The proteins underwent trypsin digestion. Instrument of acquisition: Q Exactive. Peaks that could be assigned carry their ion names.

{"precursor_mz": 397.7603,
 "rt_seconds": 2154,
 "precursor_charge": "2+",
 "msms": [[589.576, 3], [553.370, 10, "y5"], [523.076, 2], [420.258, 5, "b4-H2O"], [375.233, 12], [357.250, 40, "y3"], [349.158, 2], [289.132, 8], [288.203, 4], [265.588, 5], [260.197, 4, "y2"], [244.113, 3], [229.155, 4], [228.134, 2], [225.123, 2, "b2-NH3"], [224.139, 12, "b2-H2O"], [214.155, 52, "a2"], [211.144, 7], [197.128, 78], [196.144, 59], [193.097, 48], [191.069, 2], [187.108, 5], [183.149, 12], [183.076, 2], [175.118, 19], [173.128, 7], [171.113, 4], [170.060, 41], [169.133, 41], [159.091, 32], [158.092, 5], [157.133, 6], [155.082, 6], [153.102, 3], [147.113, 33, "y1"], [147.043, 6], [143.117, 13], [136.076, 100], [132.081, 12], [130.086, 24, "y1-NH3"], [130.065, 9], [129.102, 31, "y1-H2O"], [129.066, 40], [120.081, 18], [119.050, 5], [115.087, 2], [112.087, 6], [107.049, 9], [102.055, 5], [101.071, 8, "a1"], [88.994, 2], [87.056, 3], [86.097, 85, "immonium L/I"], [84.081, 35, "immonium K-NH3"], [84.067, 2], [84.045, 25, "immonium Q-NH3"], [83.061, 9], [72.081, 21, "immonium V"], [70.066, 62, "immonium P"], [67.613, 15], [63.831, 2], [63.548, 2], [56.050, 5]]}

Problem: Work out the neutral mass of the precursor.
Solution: 793.506 Da, from (m/z − 1.00728) × 2.

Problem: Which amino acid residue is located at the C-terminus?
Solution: Lysine (K)

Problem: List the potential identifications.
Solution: QIPVPLK (strong, 95%)

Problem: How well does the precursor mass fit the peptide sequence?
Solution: From the calculated m/z, 397.7604, an error of -0.2 ppm follows.

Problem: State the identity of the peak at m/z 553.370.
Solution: m/z 553.370, ion y5, the last 5 residues (PVPLK), charge 1+.

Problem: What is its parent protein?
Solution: Ribose import binding protein RbsB (BG04_3219, A0A0B6AQ61), residues 294 to 300.